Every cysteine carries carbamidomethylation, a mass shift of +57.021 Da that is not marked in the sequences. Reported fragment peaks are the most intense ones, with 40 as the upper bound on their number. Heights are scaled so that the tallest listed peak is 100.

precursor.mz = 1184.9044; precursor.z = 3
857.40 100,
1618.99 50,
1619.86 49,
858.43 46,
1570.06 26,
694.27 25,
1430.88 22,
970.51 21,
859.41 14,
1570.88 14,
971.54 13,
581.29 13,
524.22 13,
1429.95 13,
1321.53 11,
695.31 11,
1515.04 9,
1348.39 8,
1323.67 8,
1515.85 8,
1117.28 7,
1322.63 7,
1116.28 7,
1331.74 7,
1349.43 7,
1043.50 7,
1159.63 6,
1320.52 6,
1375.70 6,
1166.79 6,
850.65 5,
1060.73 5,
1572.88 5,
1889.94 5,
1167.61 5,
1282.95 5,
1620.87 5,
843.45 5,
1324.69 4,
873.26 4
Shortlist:
1. EANNLGIPVFAIVDTN[-17.0265]SDPDGVDFVIPGNDDAIR: 20%
2. EANN[-17.0265]LGIPVFAIVDTNSDPDGVDFVIPGNDDAIR: 5%
3. EAN[-17.0265]NLGIPVFAIVDTNSDPDGVDFVIPGNDDAIR: 5%
Same sequence; the site is what is uncertain.
Neutral mass: 3551.691 Da
Peak assignments under the best match: 857.40 is y(8)+ | 858.43 is y(8)+ isotope | 694.27 is b(7)-H2O+ | 1430.88 is y(13)+ | 970.51 is y(9)+ | 971.54 is y(9)+ isotope | 581.29 is b(6)-H2O+ | 524.22 is b(5)-H2O+ | 695.31 is b(7)-H2O+ isotope | 1331.74 is y(12)+ | 850.65 is y(16)++

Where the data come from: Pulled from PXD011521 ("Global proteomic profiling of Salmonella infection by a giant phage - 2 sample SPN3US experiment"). The study profiles the proteome of Salmonella enterica serovar Typhimurium cells infected with the giant phage SPN3US. It compares them with an uninfected culture at 20 minutes post infection. Each sample's gel lane was cut into six slices that were analysed separately. Digestion of the proteins employed trypsin. Instrument for these spectra: LTQ Orbitrap Velos. Low-resolution MS/MS; allow 0.5 m/z on fragment masses.